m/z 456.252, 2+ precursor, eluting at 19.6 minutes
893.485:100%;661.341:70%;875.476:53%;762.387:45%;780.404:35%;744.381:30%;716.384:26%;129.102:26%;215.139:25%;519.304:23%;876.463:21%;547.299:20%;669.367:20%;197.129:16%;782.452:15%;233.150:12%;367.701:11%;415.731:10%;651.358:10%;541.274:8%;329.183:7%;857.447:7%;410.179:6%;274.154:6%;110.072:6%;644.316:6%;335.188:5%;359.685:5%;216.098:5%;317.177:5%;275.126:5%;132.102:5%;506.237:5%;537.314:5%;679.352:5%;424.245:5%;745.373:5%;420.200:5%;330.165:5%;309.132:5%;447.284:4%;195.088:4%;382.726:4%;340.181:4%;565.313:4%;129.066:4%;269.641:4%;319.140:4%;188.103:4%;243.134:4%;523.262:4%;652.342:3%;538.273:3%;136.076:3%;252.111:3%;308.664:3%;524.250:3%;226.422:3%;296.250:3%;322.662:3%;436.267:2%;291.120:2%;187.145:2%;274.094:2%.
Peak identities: 132.102 (y1 +L), 233.150 (y2 +T), 541.274 (y5 +GHN), 669.367 (y6 +K), 335.188 (y6++), 782.452 (y7 +L), 243.134 (b2 +EL), 565.313 (b5 +KGH), 679.352 (b6 +N), 340.181 (b6++), 780.404 (b7 +T), 329.183 (y3-H2O), 330.165 (y3-NH3), 523.262 (y5-H2O), 524.250 (y5-NH3), 651.358 (y6-H2O), 652.342 (y6-NH3), 382.726 (y7-H2O++), 547.299 (b5-H2O), 274.154 (b5-H2O++), 661.341 (b6-H2O), 762.387 (b7-H2O), 215.139 (a2), 537.314 (a5), 188.103 (int NT-CO), 195.088 (int GH), 216.098 (int NT), 252.111 (int HN), 309.132 (int GHN), 410.179 (int GHNT), 436.267 (int LKGH), 110.072 (imm H)
Rank 1: ELKGHNTL (high, 99%)
Modified residues: none
Elemental formula: C39H66N12O13
Bond coverage: 6 of 7
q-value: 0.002
Protein match: Glutamine--tRNA ligase (QARS1, P47897)
Position in protein: 364-371
Precursor neutral mass: 910.489 Da
Order taken from the database: G4-H5

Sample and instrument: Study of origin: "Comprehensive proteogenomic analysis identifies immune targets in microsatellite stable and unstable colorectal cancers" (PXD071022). In terms of species, the sample is from Homo sapiens. Recorded for this sample: material: primary tumor tissue (colon); clinical group: colorectal signet ring cell carcinoma; extract: HLA class I peptides (W6/32 immunoprecipitation). The peptides were not produced by a protease digestion step. The data come from Orbitrap Ascend.